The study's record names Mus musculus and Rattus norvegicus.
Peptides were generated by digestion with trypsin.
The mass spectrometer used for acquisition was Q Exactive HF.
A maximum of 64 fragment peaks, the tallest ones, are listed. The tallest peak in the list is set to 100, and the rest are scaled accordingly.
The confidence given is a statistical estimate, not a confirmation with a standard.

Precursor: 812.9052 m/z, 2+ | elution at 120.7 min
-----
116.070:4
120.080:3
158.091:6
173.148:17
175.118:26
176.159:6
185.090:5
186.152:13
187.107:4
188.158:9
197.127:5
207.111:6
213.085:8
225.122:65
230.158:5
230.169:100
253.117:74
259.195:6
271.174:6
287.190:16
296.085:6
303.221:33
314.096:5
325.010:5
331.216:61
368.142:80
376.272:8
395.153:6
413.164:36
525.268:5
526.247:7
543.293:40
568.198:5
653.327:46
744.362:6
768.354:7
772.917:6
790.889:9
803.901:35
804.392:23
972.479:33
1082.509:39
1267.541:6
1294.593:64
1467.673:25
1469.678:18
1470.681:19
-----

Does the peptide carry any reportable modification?
Yes. Reportable: a TMT 6/10/11-plex tag on the N-terminus, methylthio (MMTS) blocking on C9 and a TMT 6/10/11-plex tag on K10.

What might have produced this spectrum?
(tmt)-TPDSNLDQC(mmts)K(tmt)
Assignment confidence: 0.99
Could also be: none

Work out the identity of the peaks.
230.169 → whole tag
303.221 → a1
331.216 → b1
376.272 → y1
525.268 → y2
543.293 → b3
653.327 → y3
744.362 → b5
768.354 → y4
803.901 → p-18(2+)
804.392 → p-17(2+)
972.479 → b7
1082.509 → y7
1294.593 → y9